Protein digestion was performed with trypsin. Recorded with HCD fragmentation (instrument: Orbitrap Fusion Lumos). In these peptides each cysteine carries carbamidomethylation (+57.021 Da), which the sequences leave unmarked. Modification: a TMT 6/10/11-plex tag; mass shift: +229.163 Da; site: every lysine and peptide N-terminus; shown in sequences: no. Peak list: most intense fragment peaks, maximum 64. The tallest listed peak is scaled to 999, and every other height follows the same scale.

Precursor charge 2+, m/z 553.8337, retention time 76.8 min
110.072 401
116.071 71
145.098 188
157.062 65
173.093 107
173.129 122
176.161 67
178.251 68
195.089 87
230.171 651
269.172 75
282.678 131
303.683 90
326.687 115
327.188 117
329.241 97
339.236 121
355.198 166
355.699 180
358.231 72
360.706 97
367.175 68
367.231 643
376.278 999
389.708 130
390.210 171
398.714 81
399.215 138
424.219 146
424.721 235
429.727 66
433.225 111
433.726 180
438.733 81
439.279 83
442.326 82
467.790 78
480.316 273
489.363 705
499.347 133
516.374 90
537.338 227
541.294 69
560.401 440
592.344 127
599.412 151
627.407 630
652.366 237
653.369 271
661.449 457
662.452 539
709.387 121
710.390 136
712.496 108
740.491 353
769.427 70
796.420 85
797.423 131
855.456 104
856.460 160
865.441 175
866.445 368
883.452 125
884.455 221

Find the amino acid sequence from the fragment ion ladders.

The 2+ precursor ion, m/z 553.8337, has neutral mass 1105.653 Da.

The y series is read from the C-terminus and starts from water plus a proton (19.018):
y1 116.071: +97.053 = P
y2 173.093: +57.022 = G
y4 367.175: +194.082 = maybe G + H; order not shown
From the end of the y ladder to the whole peptide (MH+): 739.49 = residues not identified by this step

b series, N-terminal end first, starting from the mass of a proton (1.007):
b1 329.241: +328.234 = V with the terminal +229.16
b2 442.326: +113.085 = L/I
b3 499.347: +57.021 = G
b4 627.407: +128.060 = Q
b5 740.491: +113.084 = L/I

So far the sequence reads VLGQL<194.082>GP, with masses in place of the unread parts. Any L could be I.

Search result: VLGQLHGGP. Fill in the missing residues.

194.082 Da is HG, whose residues add up to 194.080.
Whole peptide: calculated 1105.645 Da, measured 1105.653.

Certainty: 99%
Assignments:
ion	m/z
imm H	110.072
y1	116.071
y2	173.093
cleaved tag	230.171
b1	329.241
y4	367.175
b6^2	439.279
b2	442.326
b7^2	467.790
b3	499.347
a4	599.412
b4	627.407
a5	712.496
b5	740.491